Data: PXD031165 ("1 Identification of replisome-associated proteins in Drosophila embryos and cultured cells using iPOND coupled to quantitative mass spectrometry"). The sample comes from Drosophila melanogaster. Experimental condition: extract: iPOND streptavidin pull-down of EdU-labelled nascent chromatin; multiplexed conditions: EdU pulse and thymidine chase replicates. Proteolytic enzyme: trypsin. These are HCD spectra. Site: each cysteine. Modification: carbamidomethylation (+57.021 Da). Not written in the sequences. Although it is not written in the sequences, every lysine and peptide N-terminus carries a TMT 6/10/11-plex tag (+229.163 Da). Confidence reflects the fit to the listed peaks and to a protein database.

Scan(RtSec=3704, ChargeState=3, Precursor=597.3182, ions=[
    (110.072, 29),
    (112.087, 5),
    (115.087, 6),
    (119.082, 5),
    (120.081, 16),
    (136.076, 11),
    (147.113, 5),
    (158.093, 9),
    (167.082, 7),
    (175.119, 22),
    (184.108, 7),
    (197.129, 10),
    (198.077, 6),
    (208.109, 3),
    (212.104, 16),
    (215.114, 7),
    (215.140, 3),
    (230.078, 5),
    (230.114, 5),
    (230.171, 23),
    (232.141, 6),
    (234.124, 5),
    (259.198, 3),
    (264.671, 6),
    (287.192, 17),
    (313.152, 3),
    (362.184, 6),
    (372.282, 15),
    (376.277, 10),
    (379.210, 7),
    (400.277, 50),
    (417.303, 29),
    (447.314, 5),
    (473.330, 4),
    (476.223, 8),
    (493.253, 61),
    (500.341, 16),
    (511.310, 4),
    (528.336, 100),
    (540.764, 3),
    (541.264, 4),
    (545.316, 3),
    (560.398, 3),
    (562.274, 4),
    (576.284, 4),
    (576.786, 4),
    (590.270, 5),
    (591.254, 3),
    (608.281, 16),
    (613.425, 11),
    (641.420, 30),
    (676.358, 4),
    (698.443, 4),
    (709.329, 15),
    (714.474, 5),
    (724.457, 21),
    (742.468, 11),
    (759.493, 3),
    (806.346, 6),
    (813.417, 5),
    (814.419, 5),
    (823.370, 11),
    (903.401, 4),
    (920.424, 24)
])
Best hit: GLQLTQPNTN[Deamidated]NFGR (prob. 99%)
Calculated monoisotopic mass: 1788.9322 Da; Explained intensity: 76%; Bond coverage: 13 of 13; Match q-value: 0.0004; Stretches of unproven order: none
Marked peaks: 112.087 -> imm R-NH3, 120.081 -> imm F, 158.093 -> y1-NH3, 175.119 -> y1, 184.108 -> internal PN-CO, 197.129 -> internal LT-H2O, 212.104 -> internal PN, 215.114 -> y2-NH3, 215.140 -> internal LT, 230.078 -> internal N[Deamidated]N, 230.114 -> internal TQ, 230.171 -> whole tag, 232.141 -> y2, 259.198 -> a1, 287.192 -> b1, 313.152 -> internal PNT, 362.184 -> y3-NH3, 372.282 -> a2, 379.210 -> y3, 400.277 -> b2, 476.223 -> y4-NH3, 493.253 -> y4, 500.341 -> a3, 511.310 -> b3-NH3, 528.336 -> b3, 591.254 -> y5-NH3, 608.281 -> y5, 613.425 -> a4, 641.420 -> b4, 709.329 -> y6, 714.474 -> a5, 724.457 -> b5-H2O, 742.468 -> b5, 806.346 -> y7-NH3, 823.370 -> y7, 903.401 -> y8-NH3, 920.424 -> y8